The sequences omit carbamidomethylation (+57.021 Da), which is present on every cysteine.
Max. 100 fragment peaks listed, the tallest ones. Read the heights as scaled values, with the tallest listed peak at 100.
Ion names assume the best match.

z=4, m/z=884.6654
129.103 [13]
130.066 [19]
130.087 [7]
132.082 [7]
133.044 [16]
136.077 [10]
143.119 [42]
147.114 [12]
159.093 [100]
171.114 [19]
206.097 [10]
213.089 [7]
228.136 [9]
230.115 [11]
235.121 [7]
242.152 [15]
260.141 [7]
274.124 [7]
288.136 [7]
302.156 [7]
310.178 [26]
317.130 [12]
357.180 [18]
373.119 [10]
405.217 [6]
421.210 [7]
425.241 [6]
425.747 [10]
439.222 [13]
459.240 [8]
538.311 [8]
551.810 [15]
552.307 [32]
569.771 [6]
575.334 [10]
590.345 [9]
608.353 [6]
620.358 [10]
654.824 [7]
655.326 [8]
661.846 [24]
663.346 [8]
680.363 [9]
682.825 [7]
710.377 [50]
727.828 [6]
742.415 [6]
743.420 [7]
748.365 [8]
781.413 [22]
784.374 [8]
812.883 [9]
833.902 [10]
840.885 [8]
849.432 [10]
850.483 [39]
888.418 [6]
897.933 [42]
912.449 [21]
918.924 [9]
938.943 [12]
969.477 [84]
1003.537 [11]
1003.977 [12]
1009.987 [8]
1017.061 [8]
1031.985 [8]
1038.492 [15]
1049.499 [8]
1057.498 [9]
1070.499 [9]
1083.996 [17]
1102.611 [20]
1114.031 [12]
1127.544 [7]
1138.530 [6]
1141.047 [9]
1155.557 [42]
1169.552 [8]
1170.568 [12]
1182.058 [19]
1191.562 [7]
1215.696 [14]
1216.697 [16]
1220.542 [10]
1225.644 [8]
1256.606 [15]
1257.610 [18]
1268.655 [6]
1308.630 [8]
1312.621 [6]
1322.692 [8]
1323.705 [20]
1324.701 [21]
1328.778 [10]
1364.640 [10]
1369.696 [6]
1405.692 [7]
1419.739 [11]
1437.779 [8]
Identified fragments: y1 = 147.11; y2 = 310.18; y3 = 439.22; y4 = 552.31; y5 = 680.36; y6 = 781.41; y7 = 912.45; y8 = 969.48; y9 = 1155.56; y10 = 1256.61; y11 = 1369.70; b2 = 171.11; b3 = 302.16; b11 = 1220.54; b13(2+) = 727.83; b14(2+) = 784.37; b15(2+) = 833.90; b16(2+) = 897.93; b18(2+) = 1003.98; b19(2+) = 1084.00; b23(2+) = 1312.62; y1-H2O = 129.10; y1-NH3 = 130.09; y3-H2O = 421.21; y5-NH3 = 663.35; y9-NH3 = 1138.53; y9-NH3(2+) = 569.77; b21-H2O(2+) = 1182.06; a2 = 143.12; internal PD = 213.09; internal VQ = 228.14; internal TQ = 230.12; internal HP = 235.12; internal QL = 242.15; internal TW-CO = 260.14; internal CL = 274.12; internal TW = 288.14; internal MGQ = 317.13; internal PDC = 373.12; internal PHLVQ = 575.33; imm(C(cam)) = 133.04; imm(Y) = 136.08; imm(W) = 159.09; y10 13C = 1257.61
Assignment: GIMGQPTCHTHPHLVQPDCLTWGMTQLEYK
P(correct): 99%
Bond coverage: 19 of 29
Source protein: Xaa-Pro aminopeptidase 3 (LOC113494580, A0A7E5VKQ5)
Protein positions: 48-77
Taxon: Trichoplusia ni
Order not shown by the fragments: G1-I2, G4-H11, P12-H13, P17-D18

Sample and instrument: The sample was sourced from Trichoplusia ni. Human UBR4/KCMF1/CALM1 E4 ubiquitin ligase complexes (wild type and deletions of the KCMF1 ZZ-DZB domain, the UBR4 BS2 domain or the UBR4 UBL domain) were purified from insect cells. LC-MS identified insect proteins that copurify with the complexes, looking for proteins lost on domain deletion. Digests with three proteases were used to map the native N-termini of the copurified proteins. Each run is a combined search result covering several complex variants. Conditions of this sample: strain: High Five cells; material: purified recombinant human UBR4/KCMF1/CALM1 complex with copurified insect proteins; extract: HisTrap affinity and size-exclusion purification. Protease used: trypsin. How were the spectra acquired? On Orbitrap Exploris 480, using HCD.